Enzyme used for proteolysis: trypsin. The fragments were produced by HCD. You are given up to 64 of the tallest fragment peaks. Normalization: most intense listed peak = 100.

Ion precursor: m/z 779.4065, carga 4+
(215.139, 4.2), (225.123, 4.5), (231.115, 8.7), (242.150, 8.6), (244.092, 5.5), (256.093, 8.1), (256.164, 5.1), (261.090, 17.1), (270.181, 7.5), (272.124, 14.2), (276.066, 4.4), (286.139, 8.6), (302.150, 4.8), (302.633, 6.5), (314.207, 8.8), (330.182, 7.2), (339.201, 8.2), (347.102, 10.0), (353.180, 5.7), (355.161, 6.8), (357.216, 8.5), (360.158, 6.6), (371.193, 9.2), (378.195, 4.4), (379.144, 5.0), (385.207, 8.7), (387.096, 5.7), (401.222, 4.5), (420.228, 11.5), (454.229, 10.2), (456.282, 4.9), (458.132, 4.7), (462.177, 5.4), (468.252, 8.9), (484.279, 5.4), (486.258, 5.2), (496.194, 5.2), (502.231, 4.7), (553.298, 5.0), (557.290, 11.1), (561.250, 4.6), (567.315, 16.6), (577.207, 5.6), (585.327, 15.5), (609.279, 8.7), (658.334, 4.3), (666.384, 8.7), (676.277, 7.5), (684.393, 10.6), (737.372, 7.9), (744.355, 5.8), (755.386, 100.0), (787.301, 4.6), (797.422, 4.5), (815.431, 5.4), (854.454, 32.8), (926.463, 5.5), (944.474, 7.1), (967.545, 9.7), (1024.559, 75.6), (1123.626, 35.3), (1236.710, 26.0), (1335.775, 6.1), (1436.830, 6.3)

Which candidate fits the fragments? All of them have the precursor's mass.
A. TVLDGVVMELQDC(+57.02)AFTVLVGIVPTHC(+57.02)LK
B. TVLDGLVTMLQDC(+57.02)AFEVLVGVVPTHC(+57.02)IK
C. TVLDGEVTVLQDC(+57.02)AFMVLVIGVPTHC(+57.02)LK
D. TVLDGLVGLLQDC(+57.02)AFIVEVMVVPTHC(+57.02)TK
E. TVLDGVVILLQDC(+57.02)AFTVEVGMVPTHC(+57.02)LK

Answer A: TVLDGVVMELQDC(+57.02)AFTVLVGIVPTHC(+57.02)LK.

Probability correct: 99%
Peak identities:
mz,ion
231.115,int VM
242.150,int LQ
244.092,int QD
256.164,int GVV
261.090,int ME
270.181,int LVG
272.124,int DGV
276.066,int DC(+57.02)
286.139,int LDG
314.207,b3
330.182,int VVM
347.102,int DC(+57.02)A
353.180,int ELQ-H2O
360.158,int VME
371.193,int ELQ
378.195,y6^2
379.144,int C(+57.02)AF
385.207,int VLDG
420.228,y3
484.279,y8^2
486.258,b5
496.194,int PTHC(+57.02)
502.231,int MELQ
557.290,y4
567.315,b6-H2O
585.327,b6
609.279,int PTHC(+57.02)L
658.334,y5
666.384,b7-H2O
684.393,b7
737.372,y6-H2O
755.386,y6
797.422,b8-H2O
815.431,b8
854.454,y7
926.463,b9-H2O
944.474,b9
967.545,y8
1024.559,y9
1123.626,y10
1236.710,y11
1335.775,y12
1436.830,y13